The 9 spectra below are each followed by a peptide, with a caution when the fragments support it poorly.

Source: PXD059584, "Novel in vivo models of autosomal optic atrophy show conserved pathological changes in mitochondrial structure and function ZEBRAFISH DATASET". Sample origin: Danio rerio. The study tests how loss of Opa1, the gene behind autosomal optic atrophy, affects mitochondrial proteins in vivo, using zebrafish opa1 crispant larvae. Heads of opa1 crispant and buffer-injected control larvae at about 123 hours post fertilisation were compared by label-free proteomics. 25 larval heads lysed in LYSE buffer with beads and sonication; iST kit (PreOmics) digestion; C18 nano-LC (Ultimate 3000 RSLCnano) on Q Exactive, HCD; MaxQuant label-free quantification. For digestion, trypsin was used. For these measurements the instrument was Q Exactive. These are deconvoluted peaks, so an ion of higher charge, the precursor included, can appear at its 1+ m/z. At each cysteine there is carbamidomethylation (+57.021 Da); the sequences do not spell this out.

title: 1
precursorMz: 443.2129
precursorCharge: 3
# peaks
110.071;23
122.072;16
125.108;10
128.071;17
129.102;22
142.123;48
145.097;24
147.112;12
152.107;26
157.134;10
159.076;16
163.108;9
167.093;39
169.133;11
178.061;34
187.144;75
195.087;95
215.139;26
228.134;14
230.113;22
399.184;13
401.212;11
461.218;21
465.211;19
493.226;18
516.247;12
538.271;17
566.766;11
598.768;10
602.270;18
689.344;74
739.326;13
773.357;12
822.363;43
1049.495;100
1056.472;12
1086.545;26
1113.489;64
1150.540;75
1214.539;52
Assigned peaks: {"110.071": "imm. H", "129.102": "y1-H2O", "147.112": "y1", "187.144": "a2", "215.139": "b2", "228.134": "internal GAV", "230.113": "internal TGA", "401.212": "y4-CH4SO", "465.211": "y4", "538.271": "y5-CH4SO", "598.768": "y11-H2O^2", "602.270": "y5", "739.326": "y6", "822.363": "y7-CH4SO", "1049.495": "y10-CH4SO", "1056.472": "y9", "1113.489": "y10", "1150.540": "y11-CH4SO", "1214.539": "y11"}
Suggested sequence: LTGAVM[Oxidation]HHGNM[Oxidation]K
Estimated confidence: 99%
Molecular formula: C54H90N18O17S2
Matched intensity: 54%

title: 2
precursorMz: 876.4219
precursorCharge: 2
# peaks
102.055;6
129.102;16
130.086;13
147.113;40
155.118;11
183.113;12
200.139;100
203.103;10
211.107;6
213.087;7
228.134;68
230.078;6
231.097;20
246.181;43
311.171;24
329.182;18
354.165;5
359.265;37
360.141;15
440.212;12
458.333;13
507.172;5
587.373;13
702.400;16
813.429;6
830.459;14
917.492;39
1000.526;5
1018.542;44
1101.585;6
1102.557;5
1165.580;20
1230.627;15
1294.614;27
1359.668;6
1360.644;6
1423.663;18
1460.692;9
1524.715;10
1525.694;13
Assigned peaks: {"102.055": "imm. E", "129.102": "y1-H2O", "130.086": "y1-NH3", "147.113": "y1", "200.139": "a2", "203.103": "internal TE-CO", "211.107": "b2-NH3", "213.087": "internal TE-H2O", "228.134": "b2", "231.097": "internal TE", "246.181": "y2", "311.171": "b3-H2O", "329.182": "b3", "359.265": "y3", "360.141": "internal TEE", "440.212": "b4-H2O", "458.333": "y4", "507.172": "internal TEEM[Oxidation]", "587.373": "y5", "702.400": "y6", "813.429": "y7-NH3", "830.459": "y7", "917.492": "y8", "1000.526": "y9-H2O", "1018.542": "y9", "1101.585": "y10-CH4SO", "1165.580": "y10", "1230.627": "y11-CH4SO", "1294.614": "y11", "1359.668": "y12-CH4SO", "1423.663": "y12", "1524.715": "y13"}
Suggested sequence: NLTEEM[Oxidation]TSQDEVIVK
Estimated confidence: 99%
Molecular formula: C72H122N18O30S
Matched intensity: 91%

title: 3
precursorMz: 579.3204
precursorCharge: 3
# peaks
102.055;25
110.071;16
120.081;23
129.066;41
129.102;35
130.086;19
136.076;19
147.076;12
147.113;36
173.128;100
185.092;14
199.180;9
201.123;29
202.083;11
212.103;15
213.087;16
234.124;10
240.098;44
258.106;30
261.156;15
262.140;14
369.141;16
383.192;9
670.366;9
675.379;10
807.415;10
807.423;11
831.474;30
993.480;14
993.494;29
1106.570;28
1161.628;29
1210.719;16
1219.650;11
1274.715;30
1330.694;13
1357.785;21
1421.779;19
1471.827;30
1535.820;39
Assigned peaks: {"102.055": "imm. E", "120.081": "imm. F", "129.102": "y1-H2O", "130.086": "y1-NH3", "147.113": "y1", "173.128": "a2", "201.123": "b2", "1161.628": "y10", "1210.719": "y11-CH4SO", "1274.715": "y11", "1357.785": "y12-CH4SO", "1421.779": "y12", "1471.827": "y13-CH4SO", "1535.820": "y13"}
Suggested sequence: SLNFIARIPEITM[Oxidation]SK
Estimated confidence: 90%
Molecular formula: C77H130N20O23S
Matched intensity: 50%

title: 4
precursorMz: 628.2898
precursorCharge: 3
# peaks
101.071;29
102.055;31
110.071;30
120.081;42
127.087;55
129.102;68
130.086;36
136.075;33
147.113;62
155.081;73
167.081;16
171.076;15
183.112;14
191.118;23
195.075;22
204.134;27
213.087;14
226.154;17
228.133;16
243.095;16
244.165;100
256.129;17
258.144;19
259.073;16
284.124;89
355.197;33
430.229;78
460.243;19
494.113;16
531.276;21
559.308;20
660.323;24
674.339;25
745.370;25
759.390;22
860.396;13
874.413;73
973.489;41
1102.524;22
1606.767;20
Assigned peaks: {"101.071": "imm. Q", "102.055": "a1", "120.081": "imm. F", "129.102": "y1-H2O", "130.086": "y1-NH3", "147.113": "y1", "213.087": "b2-CH4SO", "258.144": "y2-NH3", "259.073": "b2-H2O", "1606.767": "y13"}
Suggested sequence: EM[Oxidation]QQRLDQETEGFQK
Estimated confidence: 60%

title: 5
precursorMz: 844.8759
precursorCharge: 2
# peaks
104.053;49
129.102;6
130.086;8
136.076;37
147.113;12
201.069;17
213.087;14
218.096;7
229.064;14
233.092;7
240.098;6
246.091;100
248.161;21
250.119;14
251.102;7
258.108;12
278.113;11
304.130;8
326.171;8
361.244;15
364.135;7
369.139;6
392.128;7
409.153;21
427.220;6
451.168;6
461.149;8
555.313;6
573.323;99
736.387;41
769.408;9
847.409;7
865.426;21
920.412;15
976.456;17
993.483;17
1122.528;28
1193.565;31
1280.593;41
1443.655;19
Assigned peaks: {"104.053": "imm. M", "129.102": "y1-H2O", "130.086": "y1-NH3", "136.076": "imm. Y", "147.113": "y1", "213.087": "internal PD", "218.096": "a2", "229.064": "b2-NH3", "233.092": "internal YS-H2O", "240.098": "internal EQ-H2O", "246.091": "b2", "248.161": "y2", "250.119": "internal NY-CO", "251.102": "internal YS", "258.108": "internal EQ", "278.113": "internal NY", "326.171": "internal PDL", "361.244": "y3", "392.128": "b3-NH3", "409.153": "b3", "427.220": "internal PDLT", "555.313": "y5-H2O", "573.323": "y5", "736.387": "y6", "847.409": "y7-H2O", "865.426": "y7", "976.456": "y8-NH3", "993.483": "y8", "1122.528": "y9", "1193.565": "y10", "1280.593": "y11", "1443.655": "y12"}
Suggested sequence: MNYSAEQEYPDLTK
Estimated confidence: 99%
Molecular formula: C73H109N17O27S
Matched intensity: 90%

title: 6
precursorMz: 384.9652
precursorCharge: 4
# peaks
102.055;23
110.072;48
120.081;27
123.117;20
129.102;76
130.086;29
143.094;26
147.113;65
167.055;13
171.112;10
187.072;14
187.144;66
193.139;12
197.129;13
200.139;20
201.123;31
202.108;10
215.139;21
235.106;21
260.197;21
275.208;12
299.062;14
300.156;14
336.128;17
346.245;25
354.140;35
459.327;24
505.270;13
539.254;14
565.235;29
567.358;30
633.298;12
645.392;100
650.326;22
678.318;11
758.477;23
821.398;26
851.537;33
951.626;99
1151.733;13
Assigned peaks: {"102.055": "imm. E", "110.072": "imm. H", "129.102": "y1-H2O", "130.086": "y1-NH3", "147.113": "y1", "275.208": "y2", "300.156": "internal IGE", "336.128": "b3-H2O", "346.245": "y3", "354.140": "b3", "459.327": "y4", "565.235": "b5", "645.392": "y6", "650.326": "a6", "678.318": "b6", "758.477": "y7"}
Suggested sequence: SEHPNLTIGEIAKK
Estimated confidence: 99%
Molecular formula: C67H113N19O22
Matched intensity: 49%

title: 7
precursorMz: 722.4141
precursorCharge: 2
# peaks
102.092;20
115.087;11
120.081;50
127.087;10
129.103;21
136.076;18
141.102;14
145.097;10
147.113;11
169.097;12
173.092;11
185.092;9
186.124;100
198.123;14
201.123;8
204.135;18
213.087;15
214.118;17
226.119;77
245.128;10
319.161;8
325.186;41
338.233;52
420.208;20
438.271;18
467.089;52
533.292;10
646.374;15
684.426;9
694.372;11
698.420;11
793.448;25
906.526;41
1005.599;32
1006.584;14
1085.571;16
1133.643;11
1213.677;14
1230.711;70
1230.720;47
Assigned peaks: {"120.081": "imm. F", "129.103": "y1-H2O", "147.113": "y1", "186.124": "a2", "198.123": "internal PQ-CO", "204.135": "y2", "214.118": "b2", "226.119": "internal PQ", "319.161": "y3", "325.186": "internal VPQ", "420.208": "y4", "438.271": "internal PQVL", "533.292": "y5", "646.374": "y6", "698.420": "internal PQVLFL", "793.448": "y7", "906.526": "y8", "1005.599": "y9", "1133.643": "y10", "1213.677": "y11-NH3", "1230.711": "y11"}
Suggested sequence: NVPQVLFLITDGK
Estimated confidence: 99%
Molecular formula: C67H110N16O19
Matched intensity: 64%

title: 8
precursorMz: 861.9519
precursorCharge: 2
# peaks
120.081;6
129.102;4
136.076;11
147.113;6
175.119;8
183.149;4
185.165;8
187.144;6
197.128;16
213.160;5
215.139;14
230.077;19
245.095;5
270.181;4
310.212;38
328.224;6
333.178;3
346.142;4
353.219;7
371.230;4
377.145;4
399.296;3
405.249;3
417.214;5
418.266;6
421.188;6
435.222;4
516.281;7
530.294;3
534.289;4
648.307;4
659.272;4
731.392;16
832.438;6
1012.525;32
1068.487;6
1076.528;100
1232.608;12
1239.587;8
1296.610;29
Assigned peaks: {"129.102": "y1-H2O", "136.076": "imm. Y", "147.113": "y1", "185.165": "internal LV-CO", "187.144": "a2", "197.128": "b2-H2O", "213.160": "internal LV", "215.139": "b2", "245.095": "internal PM[Oxidation]", "270.181": "internal LVG", "310.212": "b3-H2O", "328.224": "b3", "346.142": "internal PM[Oxidation]T", "371.230": "internal TLVG", "417.214": "internal VGYP", "418.266": "y4", "659.272": "internal PM[Oxidation]TPTD", "731.392": "y7", "832.438": "y8", "1012.525": "y10-CH4SO", "1076.528": "y10", "1232.608": "y12-CH4SO", "1239.587": "y11", "1296.610": "y12"}
Suggested sequence: ITLVGYPM[Oxidation]TPTDASIK
Estimated confidence: 99%
Molecular formula: C77H127N17O25S
Matched intensity: 80%

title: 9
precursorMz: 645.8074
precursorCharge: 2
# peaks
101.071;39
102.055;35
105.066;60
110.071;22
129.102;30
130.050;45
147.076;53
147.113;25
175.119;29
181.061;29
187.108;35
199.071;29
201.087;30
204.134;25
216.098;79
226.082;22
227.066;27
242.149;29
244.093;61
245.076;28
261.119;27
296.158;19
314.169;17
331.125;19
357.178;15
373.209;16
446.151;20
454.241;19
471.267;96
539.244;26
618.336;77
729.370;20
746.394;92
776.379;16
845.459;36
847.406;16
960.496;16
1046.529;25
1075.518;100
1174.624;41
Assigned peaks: {"101.071": "imm. Q", "175.119": "y1", "199.071": "b2-NH3", "216.098": "b2", "244.093": "internal QD", "331.125": "b3", "446.151": "b4", "454.241": "y4-NH3", "471.267": "y4", "618.336": "y5", "729.370": "y6-NH3", "746.394": "y6", "845.459": "y7", "960.496": "y8", "1075.518": "y9"}
Suggested sequence: SQDDVQFPAQR
Estimated confidence: 99%
Molecular formula: C54H83N17O20
Matched intensity: 51%